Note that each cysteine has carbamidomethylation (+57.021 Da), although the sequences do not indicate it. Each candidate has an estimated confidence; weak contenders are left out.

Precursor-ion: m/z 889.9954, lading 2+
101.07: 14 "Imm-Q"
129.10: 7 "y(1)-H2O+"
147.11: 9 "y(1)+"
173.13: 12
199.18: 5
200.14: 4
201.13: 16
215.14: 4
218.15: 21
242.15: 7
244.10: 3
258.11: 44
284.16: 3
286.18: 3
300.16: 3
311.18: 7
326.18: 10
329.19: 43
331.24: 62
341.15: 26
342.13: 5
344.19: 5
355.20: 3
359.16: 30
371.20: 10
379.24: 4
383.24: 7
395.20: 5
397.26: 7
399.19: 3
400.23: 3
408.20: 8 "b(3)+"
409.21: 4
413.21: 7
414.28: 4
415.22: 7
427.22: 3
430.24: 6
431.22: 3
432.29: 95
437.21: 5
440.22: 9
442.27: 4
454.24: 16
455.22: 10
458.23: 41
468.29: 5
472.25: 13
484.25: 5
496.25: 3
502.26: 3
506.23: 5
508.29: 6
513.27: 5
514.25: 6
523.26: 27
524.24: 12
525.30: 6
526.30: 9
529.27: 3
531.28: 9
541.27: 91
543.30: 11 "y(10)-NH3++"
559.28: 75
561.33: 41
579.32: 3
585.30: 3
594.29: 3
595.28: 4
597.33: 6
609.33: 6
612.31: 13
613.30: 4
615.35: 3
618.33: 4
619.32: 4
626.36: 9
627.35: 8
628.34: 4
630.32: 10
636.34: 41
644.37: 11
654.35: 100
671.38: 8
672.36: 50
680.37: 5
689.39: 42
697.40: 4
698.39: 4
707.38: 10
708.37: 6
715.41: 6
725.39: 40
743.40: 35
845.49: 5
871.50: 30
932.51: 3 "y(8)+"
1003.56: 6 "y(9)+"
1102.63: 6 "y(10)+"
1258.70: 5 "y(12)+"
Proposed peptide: LFM(+15.99)LGVVATINQSLEK
Confidence: weak
Observed mass: 1777.976 Da

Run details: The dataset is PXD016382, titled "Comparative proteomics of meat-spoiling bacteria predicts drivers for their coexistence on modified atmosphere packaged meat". The sample: material: bacterial cells; medium: meat simulation medium; time: exponential growth phase. Protein cleavage by trypsin. Run on Q Exactive HF-X, fragmented with HCD.